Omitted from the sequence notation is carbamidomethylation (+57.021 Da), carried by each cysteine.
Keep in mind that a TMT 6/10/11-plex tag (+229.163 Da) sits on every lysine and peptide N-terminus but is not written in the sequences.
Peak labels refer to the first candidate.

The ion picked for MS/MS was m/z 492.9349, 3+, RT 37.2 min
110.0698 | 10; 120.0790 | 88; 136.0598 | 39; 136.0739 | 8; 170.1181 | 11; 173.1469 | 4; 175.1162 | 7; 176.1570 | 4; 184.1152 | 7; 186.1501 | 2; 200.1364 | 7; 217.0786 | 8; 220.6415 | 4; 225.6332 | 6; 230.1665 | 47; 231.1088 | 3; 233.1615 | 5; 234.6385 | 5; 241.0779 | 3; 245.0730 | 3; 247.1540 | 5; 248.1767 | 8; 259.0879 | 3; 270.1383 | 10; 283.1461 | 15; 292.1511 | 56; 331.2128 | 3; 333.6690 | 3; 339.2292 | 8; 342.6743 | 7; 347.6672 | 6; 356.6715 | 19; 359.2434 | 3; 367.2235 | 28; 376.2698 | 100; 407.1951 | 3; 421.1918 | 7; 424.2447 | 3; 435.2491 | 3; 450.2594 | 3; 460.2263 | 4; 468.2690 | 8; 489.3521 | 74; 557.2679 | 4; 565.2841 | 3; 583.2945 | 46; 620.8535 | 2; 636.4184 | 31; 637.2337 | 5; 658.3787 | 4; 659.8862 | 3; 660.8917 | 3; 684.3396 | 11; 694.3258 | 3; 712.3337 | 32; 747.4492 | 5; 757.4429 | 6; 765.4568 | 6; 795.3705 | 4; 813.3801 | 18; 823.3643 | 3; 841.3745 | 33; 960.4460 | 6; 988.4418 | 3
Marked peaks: 376.2698 (y1 +K); 489.3521 (y2 +L); 636.4184 (y3 +F); 765.4568 (y4 +E); 367.2235 (b1 +H); 184.1152 (b1²⁺); 468.2690 (b2 +T); 234.6385 (b2²⁺); 583.2945 (b3 +D); 292.1511 (b3²⁺); 712.3337 (b4 +E); 356.6715 (b4²⁺); 841.3745 (b5 +E); 421.1918 (b5²⁺); 988.4418 (b6 +F); 359.2434 (y1-NH3); 747.4492 (y4-H2O); 450.2594 (b2-H2O); 225.6332 (b2-H2O²⁺); 565.2841 (b3-H2O); 283.1461 (b3-H2O²⁺); 694.3258 (b4-H2O); 347.6672 (b4-H2O²⁺); 823.3643 (b5-H2O); 339.2292 (a1); 684.3396 (a4); 813.3801 (a5); 960.4460 (a6); 217.0786 (internal-TD); 241.0779 (internal-EE-H2O); 245.0730 (internal-DE); 259.0879 (internal-EE); 110.0698 (Imm-H); 120.0790 (Imm-F); 230.1665 (cleaved tag)
ID: HTDEEFLK
How sure: 99%
Not ruled out: none found
Molecular formula: C61[13C]8H107N13[15N]2O20
Calculated monoisotopic mass: 1475.8026 Da
Mass error: -13.3 ppm
Explained intensity: 80%
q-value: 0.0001
Measured neutral mass: 1475.783 Da

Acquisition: The sample comes from Mus musculus. Experimental condition: run type: fraction series; material: striatum; mixed conditions: vehicle + L-dopa and sitagliptin + L-dopa; fraction: fraction 01. Proteins were cut into peptides with trypsin. The spectra come from Orbitrap Exploris 240, and fragmentation was by HCD.